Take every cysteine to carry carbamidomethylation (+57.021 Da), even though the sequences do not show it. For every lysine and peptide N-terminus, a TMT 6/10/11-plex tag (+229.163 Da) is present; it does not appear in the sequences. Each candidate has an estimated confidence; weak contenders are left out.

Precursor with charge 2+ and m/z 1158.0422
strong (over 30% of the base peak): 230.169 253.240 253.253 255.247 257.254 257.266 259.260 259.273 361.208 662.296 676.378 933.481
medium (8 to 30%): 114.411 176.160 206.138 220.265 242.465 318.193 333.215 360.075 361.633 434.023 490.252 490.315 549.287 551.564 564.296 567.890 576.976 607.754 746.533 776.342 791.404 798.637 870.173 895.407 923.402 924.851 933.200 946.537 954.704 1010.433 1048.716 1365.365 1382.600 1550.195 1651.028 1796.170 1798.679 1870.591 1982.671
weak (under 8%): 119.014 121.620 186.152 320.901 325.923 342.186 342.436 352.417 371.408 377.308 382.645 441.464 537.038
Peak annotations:
  490.315 y2 +NK
  676.378 y4 +GE
  791.404 y5 +N(deam)
  933.481 y7 +AA
  361.208 b1 +M
  490.252 b2 +E
  662.296 b4 +GD
  776.342 b5 +N
  923.402 b6 +F
  1010.433 b7 +S
  1382.600 b11
  333.215 a1
  895.407 a6
  230.169 intact tag
Candidate peptides: {"MEGDNFSLSGN(deam)AAN(deam)GENK": "highly likely"}
PTMs: deamidation on N11 and deamidation on N14; Molecular formula: C90[13C]8H153N23[15N]2O37S; Monoisotopic mass: 2314.0789 Da; Share of listed intensity explained: 32%; Cleavages seen: 10 of 17; Source protein: VWFD domain-containing protein (MGAL_10B092382A, A0A8B6HNF8); Protein positions: 1685-1702; Species: Mytilus galloprovincialis; Neutral mass: 2314.070 Da; Order not shown by the fragments: G3-D4, L8-N11, G15-E16, N17-K18

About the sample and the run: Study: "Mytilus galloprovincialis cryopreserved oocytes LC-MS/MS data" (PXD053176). Organism: Mytilus galloprovincialis. Sample conditions: material: oocytes; multiplexed conditions: seawater control, DMSO 1.5 M, ethylene glycol 1.5 M, each cryoprotectant with flash freezing or monitored slow freezing; fraction: 1. Digested with trypsin. The instrument in this experiment was LTQ Orbitrap Elite.